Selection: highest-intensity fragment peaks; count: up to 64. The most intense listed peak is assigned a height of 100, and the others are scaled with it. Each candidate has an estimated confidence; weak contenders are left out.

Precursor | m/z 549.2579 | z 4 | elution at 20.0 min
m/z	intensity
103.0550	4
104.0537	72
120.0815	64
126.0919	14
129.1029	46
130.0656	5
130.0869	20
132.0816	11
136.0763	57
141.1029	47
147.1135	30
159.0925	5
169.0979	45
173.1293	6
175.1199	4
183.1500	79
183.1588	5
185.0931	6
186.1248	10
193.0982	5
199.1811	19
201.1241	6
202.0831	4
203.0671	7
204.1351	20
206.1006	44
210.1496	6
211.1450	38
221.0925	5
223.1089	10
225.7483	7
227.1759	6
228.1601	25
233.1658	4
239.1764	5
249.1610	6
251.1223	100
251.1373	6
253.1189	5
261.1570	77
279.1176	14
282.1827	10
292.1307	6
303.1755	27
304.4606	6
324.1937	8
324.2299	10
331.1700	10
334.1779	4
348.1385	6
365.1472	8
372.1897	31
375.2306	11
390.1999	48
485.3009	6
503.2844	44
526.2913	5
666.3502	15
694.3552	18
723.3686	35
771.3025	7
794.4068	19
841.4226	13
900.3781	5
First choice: SAYPGQITSNMFCAGYLEGGK
Probability correct: 90%
Close rivals: none in contention
Protein match: Serine protease 1 (PRSS1, P00760)
Protein positions: 173-193
Marked peaks: 147.1135 is y1, 204.1351 is y2, 261.1570 is y3, 390.1999 is y4, 503.2844 is y5, 666.3502 is y6, 723.3686 is y7, 794.4068 is y8, 129.1029 is y1-H2O, 130.0869 is y1-NH3, 186.1248 is y2-H2O, 372.1897 is y4-H2O, 193.0982 is internal GY-CO, 202.0831 is internal SN, 221.0925 is internal GY, 251.1223 is internal MF-CO, 279.1176 is internal MF, 292.1307 is internal AGY, 334.1779 is internal GYL, 104.0537 is immonium M, 120.0815 is immonium F, 136.0763 is immonium Y

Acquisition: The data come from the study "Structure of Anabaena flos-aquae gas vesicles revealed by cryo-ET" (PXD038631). Sample origin: Dolichospermum flos-aquae 04-10. Purified native gas vesicles in HEPES cross-linked with BS3 or DSSO, quenched with Tris, S-Trap trypsin digestion; nanoLC C18 Aurora column, 43 min gradient, positive mode DDA top-12 on Q Exactive HF. Sample conditions: material: purified gas vesicles; treatment: cross-linker DSSO. Cleaved with trypsin. Mass spectrometer Q Exactive HF, fragmentation HCD.